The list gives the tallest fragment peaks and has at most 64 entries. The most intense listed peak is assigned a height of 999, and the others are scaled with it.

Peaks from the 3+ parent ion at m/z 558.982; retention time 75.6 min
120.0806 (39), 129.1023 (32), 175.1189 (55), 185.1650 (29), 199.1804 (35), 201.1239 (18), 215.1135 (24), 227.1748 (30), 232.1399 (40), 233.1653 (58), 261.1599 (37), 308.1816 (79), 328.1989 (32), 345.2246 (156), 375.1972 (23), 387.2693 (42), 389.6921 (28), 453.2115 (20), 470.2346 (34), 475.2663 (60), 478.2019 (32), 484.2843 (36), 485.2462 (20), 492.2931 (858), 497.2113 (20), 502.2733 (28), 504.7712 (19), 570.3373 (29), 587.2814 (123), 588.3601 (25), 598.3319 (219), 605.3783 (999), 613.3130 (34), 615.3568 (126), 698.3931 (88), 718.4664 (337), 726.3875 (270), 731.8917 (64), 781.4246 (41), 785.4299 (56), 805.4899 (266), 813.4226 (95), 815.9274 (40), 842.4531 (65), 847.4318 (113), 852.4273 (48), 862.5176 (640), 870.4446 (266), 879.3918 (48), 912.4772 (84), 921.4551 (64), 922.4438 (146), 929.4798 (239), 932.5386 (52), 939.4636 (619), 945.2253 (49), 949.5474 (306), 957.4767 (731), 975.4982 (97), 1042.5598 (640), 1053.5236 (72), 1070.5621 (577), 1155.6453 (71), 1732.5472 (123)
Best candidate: LVRDNQSGSLLFIGR
Confidence in the match: 99%
Modifications: none; Formula: C73H123N23O22; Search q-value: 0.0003; Protein match: Serpin H1 (Serpinh1, P19324); Position in protein: 390-404; Protein's organism: Mus musculus; Observed mass: 1673.924 Da; Stretches of unproven order: R3-D4
Fragment annotation:
175.1189: y1
232.1399: y2
345.2246: y3
492.2931: y4
605.3783: y5
718.4664: y6
805.4899: y7
862.5176: y8
949.5474: y9
731.8917: y13++
781.4246: y14++
484.2843: b4
598.3319: b5
726.3875: b6
813.4226: b7
870.4446: b8
957.4767: b9
1070.5621: b10
215.1135: y2-NH3
328.1989: y3-NH3
475.2663: y4-NH3
852.4273: b8-H2O
939.4636: b9-H2O
470.2346: b9-H2O++
1053.5236: b10-NH3
185.1650: a2
570.3373: a5
698.3931: a6
785.4299: a7
842.4531: a8
929.4798: a9
1042.5598: a10
199.1804: internal-LL-CO
201.1239: internal-SL
227.1748: internal-LL
233.1653: internal-LF-CO
261.1599: internal-LF
485.2462: internal-VRDN
120.0806: immonium F

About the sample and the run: Species of origin: Mus musculus. This study follows the proteome of the mouse mandible (dentary) through post-mortem time to see which cellular pathways persist or change after death. Dentaries from adult male mice kept at 21 °C after death were collected at 1, 3, 6, 24, 96, 168 and 720 h post-mortem, with three or four dentaries per time point, and compared by label-free spectral counting. Conditions of this sample: strain: CBB6F1; material: mandible (dentary); genotype: wild type; treatment: post-mortem at 21 °C; time: 24 h post-mortem. Digestion of the proteins employed trypsin. The data come from Q Exactive.